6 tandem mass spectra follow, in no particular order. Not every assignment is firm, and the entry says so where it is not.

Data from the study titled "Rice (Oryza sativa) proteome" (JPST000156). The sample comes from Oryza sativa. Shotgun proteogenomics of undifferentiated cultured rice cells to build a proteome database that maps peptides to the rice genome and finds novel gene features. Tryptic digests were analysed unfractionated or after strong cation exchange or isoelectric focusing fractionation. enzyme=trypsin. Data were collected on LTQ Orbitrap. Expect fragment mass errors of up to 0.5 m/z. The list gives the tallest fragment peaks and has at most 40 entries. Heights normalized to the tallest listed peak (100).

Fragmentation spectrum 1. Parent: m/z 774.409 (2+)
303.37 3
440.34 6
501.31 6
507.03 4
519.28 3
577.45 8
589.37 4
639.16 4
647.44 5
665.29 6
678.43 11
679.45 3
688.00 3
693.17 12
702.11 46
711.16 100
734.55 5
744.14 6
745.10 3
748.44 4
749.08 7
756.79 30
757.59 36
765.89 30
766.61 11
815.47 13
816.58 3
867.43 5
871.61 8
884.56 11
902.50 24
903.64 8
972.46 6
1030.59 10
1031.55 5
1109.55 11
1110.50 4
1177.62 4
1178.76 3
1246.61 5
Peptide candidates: not identified
Observed mass: 1546.803 Da

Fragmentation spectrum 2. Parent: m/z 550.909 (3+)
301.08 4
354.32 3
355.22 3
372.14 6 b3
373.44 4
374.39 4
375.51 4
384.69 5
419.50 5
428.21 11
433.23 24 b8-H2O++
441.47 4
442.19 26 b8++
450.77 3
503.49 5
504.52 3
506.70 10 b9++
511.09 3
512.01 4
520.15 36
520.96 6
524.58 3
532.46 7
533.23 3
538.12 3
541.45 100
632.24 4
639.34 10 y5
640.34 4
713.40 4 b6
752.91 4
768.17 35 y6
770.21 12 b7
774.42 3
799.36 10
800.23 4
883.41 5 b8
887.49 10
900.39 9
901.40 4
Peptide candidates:
#1 KDQPDEGIEDDFDK: near certain
Mods: none; Formula: C69H103N17O30; Observed mass: 1649.705 Da; Order taken from the database: K1-Q3, P4-E6, D10-K14

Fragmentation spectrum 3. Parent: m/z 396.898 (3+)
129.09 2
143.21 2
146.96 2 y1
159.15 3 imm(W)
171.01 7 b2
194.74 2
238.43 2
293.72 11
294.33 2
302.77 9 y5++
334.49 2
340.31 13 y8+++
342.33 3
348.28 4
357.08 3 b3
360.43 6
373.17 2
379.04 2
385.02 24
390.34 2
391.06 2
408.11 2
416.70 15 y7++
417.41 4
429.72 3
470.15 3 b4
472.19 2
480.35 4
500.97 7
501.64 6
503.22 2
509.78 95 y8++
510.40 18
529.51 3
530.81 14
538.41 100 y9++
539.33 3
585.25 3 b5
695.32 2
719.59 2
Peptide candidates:
#1 LGWIDESIKK: very likely
Mods: none; Formula: C55H89N13O16; Protein's organism: Oryza sativa; Observed mass: 1187.672 Da; Order taken from the database: E6-K9

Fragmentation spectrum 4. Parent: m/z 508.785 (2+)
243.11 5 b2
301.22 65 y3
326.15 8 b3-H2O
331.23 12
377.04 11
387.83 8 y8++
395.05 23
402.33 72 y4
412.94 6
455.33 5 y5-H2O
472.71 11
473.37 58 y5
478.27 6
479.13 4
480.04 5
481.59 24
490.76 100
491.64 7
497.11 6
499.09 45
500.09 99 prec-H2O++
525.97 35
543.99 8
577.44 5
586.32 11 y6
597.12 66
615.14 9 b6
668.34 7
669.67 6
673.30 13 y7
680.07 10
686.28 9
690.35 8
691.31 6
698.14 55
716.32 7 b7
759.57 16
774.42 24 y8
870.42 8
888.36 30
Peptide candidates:
#1 ELTSLATPGK: very likely
Mods: none; Formula: C44H77N11O16; Observed mass: 1015.555 Da; Order taken from the database: E1-L2, P8-K10

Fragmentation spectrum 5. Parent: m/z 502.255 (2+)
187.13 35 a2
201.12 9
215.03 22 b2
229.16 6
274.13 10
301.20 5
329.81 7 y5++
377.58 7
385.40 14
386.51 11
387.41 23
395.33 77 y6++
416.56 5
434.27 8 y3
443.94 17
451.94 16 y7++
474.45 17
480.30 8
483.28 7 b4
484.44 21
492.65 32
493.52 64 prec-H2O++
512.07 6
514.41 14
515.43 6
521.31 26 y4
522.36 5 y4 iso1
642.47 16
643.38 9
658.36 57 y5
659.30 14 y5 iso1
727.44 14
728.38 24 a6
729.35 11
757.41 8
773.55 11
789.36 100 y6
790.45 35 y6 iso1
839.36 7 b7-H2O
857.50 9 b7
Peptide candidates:
#1 TLMHSWTK: very likely
Mods: none; Formula: C45H70N12O12S; Protein's organism: Oryza sativa; Observed mass: 1002.495 Da; Order taken from the database: W6-T7

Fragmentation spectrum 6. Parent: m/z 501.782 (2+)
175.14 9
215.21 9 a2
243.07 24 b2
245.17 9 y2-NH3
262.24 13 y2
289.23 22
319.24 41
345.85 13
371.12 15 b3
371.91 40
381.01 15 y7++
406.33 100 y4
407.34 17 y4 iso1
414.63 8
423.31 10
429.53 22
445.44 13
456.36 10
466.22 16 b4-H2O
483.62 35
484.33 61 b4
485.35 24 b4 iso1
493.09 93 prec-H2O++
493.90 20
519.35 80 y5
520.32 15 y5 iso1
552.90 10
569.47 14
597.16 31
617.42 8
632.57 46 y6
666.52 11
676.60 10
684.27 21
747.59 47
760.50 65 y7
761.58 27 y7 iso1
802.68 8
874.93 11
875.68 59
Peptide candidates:
#1 NKQLLGSDK: likely
Observed mass: 1001.549 Da